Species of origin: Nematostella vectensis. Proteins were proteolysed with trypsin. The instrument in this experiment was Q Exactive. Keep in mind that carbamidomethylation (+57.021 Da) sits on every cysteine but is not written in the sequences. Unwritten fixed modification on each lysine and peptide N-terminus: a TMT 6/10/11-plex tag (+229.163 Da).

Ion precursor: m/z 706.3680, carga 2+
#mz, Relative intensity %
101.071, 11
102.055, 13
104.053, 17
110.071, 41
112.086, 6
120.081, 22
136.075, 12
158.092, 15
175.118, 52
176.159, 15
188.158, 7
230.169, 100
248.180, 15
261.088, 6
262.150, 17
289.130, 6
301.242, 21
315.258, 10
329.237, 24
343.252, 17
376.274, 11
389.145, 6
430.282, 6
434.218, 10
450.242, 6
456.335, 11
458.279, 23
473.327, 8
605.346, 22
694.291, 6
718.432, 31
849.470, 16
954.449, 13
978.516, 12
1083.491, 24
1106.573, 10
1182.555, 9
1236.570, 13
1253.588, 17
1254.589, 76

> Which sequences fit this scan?
VEFIMEQMR
Estimated confidence: very strong
Other possibilities: n/a

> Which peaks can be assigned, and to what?
101.071 -> imm. Q, 102.055 -> imm. E, 104.053 -> imm. M, 112.086 -> imm. R-NH3, 120.081 -> imm. F, 158.092 -> y1-NH3, 175.118 -> y1, 230.169 -> intact tag, 261.088 -> ME internal, 289.130 -> y2-NH3, 301.242 -> a1, 329.237 -> b1, 389.145 -> MEQ internal, 430.282 -> a2, 434.218 -> y3, 458.279 -> b2, 605.346 -> b3, 694.291 -> y5, 718.432 -> b4, 849.470 -> b5, 954.449 -> y7, 978.516 -> b6, 1083.491 -> y8, 1106.573 -> b7

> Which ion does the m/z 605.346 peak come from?
m/z 605.346 = b3; the first 3 residues (VEF), charge 1+.

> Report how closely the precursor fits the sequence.
Theoretical m/z 706.3674; mass error +0.9 ppm.